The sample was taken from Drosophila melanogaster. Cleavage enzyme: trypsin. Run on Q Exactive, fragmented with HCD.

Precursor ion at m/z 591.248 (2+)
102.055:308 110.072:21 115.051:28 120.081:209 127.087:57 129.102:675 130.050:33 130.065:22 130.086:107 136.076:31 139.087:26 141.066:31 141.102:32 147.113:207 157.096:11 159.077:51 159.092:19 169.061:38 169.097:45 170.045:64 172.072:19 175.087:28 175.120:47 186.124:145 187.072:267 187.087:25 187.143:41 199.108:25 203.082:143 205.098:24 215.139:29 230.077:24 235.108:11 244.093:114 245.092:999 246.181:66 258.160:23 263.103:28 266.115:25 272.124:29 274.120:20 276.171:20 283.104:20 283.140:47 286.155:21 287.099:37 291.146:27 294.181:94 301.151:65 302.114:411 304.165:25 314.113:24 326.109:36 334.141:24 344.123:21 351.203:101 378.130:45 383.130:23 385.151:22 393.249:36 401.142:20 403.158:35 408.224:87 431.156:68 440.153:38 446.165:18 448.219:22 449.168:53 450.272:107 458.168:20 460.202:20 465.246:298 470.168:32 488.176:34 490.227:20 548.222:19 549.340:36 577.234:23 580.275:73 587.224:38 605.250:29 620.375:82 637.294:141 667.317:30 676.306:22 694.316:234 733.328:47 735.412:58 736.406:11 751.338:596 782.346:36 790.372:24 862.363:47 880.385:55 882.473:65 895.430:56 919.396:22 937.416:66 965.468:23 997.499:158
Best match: FN[Ammonia-loss]GEGGGDGGGFK - favoured, 75%
Neutral mass: 1180.481 Da
Peaks accounted for:
imm. E 102.055
internal GG 115.051
imm. F 120.081
y1-H2O 129.102
y1-NH3 130.086
y1 147.113
internal GE-CO 159.077
internal GE-H2O 169.061
internal GGG 172.072
internal GE 187.072
internal GF 205.098
internal GGD 230.077
internal GEG 244.093
b2 245.092
a3 274.120
y2-H2O 276.171
internal GGGD 287.099
y2 294.181
b3 302.114
y3 351.203
a4 403.158
y4 408.224
b4 431.156
y5-NH3 448.219
y11-H2O++ 460.202
y5 465.246
b5-H2O 470.168
b5 488.176
y6 580.275
y7 637.294
y8-H2O 676.306
y8 694.316
y9-H2O 733.328
y9 751.338
y10-H2O 862.363
y10 880.385
y11-H2O 919.396